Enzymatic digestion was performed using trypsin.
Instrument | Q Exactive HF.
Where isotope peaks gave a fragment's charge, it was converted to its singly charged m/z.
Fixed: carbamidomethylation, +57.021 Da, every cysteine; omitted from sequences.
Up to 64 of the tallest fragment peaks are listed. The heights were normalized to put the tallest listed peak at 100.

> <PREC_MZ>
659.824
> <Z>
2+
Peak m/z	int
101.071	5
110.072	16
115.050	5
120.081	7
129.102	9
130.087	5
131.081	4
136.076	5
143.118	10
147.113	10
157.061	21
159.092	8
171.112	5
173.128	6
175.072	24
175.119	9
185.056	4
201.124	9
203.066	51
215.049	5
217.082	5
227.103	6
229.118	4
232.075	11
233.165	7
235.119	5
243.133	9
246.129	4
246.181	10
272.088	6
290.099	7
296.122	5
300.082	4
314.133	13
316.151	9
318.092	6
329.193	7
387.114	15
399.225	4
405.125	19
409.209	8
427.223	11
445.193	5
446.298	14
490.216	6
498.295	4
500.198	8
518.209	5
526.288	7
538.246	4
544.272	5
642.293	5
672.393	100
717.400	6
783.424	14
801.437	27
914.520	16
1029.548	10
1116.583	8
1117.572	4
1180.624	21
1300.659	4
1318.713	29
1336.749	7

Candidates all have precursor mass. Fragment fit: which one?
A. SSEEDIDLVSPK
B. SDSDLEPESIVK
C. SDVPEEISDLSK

B
Count of matched b and y ions: 2 for A, 12 for B and 3 for C.

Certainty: 0.99
Annotated peaks: 129.102 y1-18, 130.087 y1-17, 147.113 y1, 173.128 int(SI-28), 175.072 a2, 185.056 b2-18, 201.124 int(SI), 203.066 b2, 217.082 int(ES), 227.103 int(EP), 229.118 int(DL), 243.133 int(LE), 246.181 y2, 272.088 b3-18, 290.099 b3, 296.122 int(PES-18), 300.082 int(DSD-18), 314.133 int(PES), 316.151 int(SDL), 318.092 int(DSD), 387.114 b4-18, 405.125 b4, 445.193 int(SDLE), 446.298 y4, 490.216 a5, 500.198 b5-18, 518.209 b5, 526.288 int(PESIV), 672.393 y6, 783.424 y7-18, 801.437 y7, 914.520 y8, 1029.548 y9, 1116.583 y10